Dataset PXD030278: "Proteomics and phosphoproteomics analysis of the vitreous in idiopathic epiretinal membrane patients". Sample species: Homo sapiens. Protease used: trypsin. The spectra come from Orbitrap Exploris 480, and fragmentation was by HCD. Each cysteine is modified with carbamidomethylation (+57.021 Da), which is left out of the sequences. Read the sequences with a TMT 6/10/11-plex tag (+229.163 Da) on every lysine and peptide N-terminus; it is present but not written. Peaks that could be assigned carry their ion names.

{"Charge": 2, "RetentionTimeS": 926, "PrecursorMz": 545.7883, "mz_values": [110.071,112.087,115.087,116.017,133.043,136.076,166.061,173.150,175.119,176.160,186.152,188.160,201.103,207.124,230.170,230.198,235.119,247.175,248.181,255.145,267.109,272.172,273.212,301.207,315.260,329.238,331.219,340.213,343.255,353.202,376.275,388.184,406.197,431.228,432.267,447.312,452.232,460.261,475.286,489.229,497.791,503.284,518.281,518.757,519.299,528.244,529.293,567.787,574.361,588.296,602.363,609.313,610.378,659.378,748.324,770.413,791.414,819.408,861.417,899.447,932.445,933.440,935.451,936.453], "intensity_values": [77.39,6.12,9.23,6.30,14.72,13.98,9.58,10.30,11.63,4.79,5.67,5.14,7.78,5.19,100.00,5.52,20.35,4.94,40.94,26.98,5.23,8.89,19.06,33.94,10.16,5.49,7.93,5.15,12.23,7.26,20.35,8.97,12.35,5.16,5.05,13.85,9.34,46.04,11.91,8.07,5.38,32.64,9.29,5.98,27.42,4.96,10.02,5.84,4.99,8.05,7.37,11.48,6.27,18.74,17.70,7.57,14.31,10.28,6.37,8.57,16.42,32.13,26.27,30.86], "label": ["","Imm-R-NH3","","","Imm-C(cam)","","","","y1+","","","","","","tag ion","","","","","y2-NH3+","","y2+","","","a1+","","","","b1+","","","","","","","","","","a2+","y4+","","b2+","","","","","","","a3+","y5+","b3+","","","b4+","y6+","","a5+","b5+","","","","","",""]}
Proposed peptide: ICVGCPR
P(correct): 99%
Lower-ranked matches: -
PTMs: only the fixed ones | Protein match: Kininogen-1 (KNG1, P01042) | Position in protein: 263-269 | Protein's organism: Homo sapiens | Residues whose order the peaks leave open: none